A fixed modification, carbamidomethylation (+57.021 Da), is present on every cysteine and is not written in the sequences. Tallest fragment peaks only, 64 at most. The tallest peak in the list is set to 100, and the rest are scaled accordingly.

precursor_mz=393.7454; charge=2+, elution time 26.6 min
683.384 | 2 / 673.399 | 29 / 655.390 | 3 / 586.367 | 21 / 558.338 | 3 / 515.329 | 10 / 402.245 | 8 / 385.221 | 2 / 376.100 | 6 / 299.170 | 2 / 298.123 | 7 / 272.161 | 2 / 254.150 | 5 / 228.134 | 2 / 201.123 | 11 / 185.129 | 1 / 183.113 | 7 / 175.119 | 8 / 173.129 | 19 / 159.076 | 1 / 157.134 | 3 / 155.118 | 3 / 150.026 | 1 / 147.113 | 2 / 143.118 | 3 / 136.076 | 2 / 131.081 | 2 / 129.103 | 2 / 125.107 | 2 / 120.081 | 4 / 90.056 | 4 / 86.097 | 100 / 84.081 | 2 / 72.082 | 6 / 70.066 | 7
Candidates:
  LSALNIR 0.99
Modified residues: none
Chemical formula: C34H63N11O10
Theoretical neutral mass: 785.4759 Da
Precursor error: +0.4 ppm
Share of listed intensity explained: 81%
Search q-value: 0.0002
Protein match: Oxidoreductase aldo/keto reductase family (MXAN_0678, Q1DEH7)
Protein positions: 99-105
Order not fixed by the main ion series: N5-I6
Annotation: {"175.12": "y1", "402.25": "y3", "515.33": "y4", "586.37": "y5", "673.40": "y6", "201.12": "b2", "272.16": "b3", "385.22": "y3-17", "655.39": "y6-18", "183.11": "b2-18", "254.15": "b3-18", "173.13": "a2", "131.08": "int SA-28", "157.13": "int AL-28", "159.08": "int SA", "185.13": "int AL", "228.13": "int LN", "299.17": "int ALN", "86.10": "imm(L/I)"}

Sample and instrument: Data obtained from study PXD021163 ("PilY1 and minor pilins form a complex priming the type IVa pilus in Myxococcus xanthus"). The material is from Myxococcus xanthus DK 1622. Experimental condition: strain: DK1622 derivative. The enzyme used for digestion was trypsin. Run on Q Exactive.